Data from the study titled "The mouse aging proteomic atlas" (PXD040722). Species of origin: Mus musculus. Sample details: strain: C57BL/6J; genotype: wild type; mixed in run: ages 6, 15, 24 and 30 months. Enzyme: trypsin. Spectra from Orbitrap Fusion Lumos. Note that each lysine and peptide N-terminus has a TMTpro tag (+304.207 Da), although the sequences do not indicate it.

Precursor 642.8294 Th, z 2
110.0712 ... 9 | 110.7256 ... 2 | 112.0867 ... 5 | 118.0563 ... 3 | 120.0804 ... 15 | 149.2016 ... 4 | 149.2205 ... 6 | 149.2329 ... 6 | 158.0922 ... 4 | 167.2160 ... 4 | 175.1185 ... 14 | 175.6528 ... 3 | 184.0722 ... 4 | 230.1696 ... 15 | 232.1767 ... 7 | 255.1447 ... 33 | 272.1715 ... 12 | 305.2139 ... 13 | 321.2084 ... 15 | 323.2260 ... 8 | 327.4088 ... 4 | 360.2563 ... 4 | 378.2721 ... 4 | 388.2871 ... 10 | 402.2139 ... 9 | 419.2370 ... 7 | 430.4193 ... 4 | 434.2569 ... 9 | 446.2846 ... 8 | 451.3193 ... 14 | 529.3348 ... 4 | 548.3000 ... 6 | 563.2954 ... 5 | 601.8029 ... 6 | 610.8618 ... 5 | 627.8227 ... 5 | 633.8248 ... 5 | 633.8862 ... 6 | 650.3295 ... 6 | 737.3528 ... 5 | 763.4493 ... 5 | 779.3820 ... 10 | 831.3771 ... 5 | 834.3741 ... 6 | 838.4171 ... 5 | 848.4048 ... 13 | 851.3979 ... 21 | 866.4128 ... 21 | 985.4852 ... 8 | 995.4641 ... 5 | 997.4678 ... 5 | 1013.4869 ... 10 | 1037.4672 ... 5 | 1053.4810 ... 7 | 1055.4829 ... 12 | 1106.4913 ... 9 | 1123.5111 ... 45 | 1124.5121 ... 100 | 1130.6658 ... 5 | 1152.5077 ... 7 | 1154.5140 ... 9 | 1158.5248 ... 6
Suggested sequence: ENSSGSFPR, 99%
Modified residues: only the fixed ones | Explained intensity: 40% | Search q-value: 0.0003 | Species: Mus musculus | Observed mass: 1283.644 Da
Fragment matches:
mz,ion
175.1185,y1
272.1715,y2
419.2370,y3
563.2954,y5
650.3295,y6
737.3528,y7
851.3979,y8
434.2569,b1
548.3000,b2
779.3820,b5
866.4128,b6
1013.4869,b7
158.0922,y1-NH3
255.1447,y2-NH3
402.2139,y3-NH3
834.3741,y8-NH3
848.4048,b6-H2O
995.4641,b7-H2O
838.4171,a6
985.4852,a7
633.8248,precursor-H2O^2
112.0867,imm. R-NH3
120.0804,imm. F
305.2139,intact tag